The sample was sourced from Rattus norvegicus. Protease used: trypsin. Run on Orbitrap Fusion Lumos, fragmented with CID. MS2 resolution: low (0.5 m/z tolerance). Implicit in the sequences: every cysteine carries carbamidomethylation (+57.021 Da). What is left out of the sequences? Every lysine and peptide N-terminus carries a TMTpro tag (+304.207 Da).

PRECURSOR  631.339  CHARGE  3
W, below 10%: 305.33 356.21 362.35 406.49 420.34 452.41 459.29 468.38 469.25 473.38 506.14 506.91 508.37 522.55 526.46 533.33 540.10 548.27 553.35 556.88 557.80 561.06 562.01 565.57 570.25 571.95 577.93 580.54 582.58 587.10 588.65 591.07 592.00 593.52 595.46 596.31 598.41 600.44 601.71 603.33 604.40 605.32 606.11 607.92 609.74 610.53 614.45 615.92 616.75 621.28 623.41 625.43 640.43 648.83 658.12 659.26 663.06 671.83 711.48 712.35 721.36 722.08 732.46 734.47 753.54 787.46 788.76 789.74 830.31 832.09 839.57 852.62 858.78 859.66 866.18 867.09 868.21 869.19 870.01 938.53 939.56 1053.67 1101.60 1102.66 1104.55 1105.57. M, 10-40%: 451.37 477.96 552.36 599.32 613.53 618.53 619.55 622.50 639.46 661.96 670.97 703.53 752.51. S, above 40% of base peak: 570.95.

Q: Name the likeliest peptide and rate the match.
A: GPHDQDGELSTK, probability 99%

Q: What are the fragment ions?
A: y1 = 451.37; y2 = 552.36; y3 = 639.46; y4 = 752.51; y6 = 938.53; y7 = 1053.67; y9++ = 648.83; b1 = 362.35; b2 = 459.29; b3 = 596.31; b4 = 711.48; b5++ = 420.34; b6++ = 477.96; b7++ = 506.14; b8++ = 570.95; b10++ = 670.97; y4-H2O = 734.47; b9-H2O++ = 618.53; b10-H2O++ = 661.96; prec-H2O+++ = 625.43; y1 13C = 452.41; y2 13C = 553.35; y3 13C = 640.43; y4 13C = 753.54; y6 13C = 939.56